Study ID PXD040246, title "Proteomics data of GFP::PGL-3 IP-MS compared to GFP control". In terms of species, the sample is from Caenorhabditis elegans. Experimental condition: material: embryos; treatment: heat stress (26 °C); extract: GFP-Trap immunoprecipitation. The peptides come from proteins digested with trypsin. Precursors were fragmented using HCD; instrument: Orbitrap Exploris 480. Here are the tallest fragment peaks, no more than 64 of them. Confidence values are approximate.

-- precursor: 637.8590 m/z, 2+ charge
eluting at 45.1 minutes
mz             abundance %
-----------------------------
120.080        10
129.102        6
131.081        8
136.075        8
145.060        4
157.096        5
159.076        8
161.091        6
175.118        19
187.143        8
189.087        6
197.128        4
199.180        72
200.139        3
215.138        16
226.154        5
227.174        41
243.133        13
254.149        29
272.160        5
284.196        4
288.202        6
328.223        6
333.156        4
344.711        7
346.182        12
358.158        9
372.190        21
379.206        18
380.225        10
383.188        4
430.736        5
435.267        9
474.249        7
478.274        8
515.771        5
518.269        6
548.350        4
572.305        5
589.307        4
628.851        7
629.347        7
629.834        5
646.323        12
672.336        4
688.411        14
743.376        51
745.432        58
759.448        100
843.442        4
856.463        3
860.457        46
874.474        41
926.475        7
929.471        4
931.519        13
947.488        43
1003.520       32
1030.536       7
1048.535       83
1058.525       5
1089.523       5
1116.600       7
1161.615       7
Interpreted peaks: y10 = 1048.535 | a2 = 199.180 | y7 = 745.432 | y8 = 860.457 | y9 = 947.488 | b2 = 227.174 | y1 = 175.118 | y3 = 379.206 | LT internal = 215.138 | y6 = 688.411 | immonium F = 120.080 | LT-28 internal = 187.143 | y4 = 478.274 | y11 = 1161.615 | y6(2+) = 344.711 | parent-17(2+) = 629.347 | y9(2+) = 474.249 | parent-18(2+) = 628.851 | TS internal = 189.087 | TS-28 internal = 161.091 | b3 = 328.223 | VG-28 internal = 129.102 | y8(2+) = 430.736 | y11-18(2+) = 572.305 | VG internal = 157.096 | y10-18(2+) = 515.771 | LT-18 internal = 197.128 | N(+0.98)GPI internal = 383.188 | y9-18 = 929.471
Sequence: ILTSN(+0.98)GPIVGFR
How sure: very strong, 99%
Molecular formula: C58H95N15O17 | Calculated monoisotopic mass: 1273.7030 Da | Bonds covered: 9 of 11 | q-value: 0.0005 | Protein's organism: Caenorhabditis elegans | Residues whose order the peaks leave open: P7-I8, G10-F11